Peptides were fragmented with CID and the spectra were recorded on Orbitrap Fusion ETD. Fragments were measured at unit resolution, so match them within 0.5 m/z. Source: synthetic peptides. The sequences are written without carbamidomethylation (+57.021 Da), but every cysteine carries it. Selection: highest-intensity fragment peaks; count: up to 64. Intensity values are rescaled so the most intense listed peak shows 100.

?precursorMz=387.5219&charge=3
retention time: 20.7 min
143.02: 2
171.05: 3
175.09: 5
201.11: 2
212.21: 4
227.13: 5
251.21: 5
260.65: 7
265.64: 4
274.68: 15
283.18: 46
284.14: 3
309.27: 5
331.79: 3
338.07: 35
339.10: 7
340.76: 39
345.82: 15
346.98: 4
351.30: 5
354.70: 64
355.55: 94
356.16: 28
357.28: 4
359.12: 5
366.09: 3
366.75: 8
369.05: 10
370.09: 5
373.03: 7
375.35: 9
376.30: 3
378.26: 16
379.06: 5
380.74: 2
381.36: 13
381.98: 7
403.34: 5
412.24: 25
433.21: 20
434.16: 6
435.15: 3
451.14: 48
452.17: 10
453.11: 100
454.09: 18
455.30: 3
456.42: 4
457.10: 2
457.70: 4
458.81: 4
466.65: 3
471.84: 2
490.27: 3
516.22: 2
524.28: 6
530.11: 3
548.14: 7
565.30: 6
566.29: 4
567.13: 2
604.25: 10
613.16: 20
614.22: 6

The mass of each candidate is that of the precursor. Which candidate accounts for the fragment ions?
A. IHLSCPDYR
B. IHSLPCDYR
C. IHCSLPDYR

Candidate B, IHSLPCDYR. The b and y ions that match come to 11 for A, 14 for B and 11 for C.

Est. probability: 99%
Peak identities:
y1+	175.09
b5++	274.68
y2+ or b3+	338.07
b6-H2O++	345.82
b6++	354.70
y5++	355.55
y6++ or b7++	412.24
b4-H2O+	433.21
b4-H2O+ iso1	434.16
b4+	451.14
b4+ iso1	452.17
y3+	453.11
y3+ iso1	454.09
b5+	548.14
y4+	613.16
y4+ iso1	614.22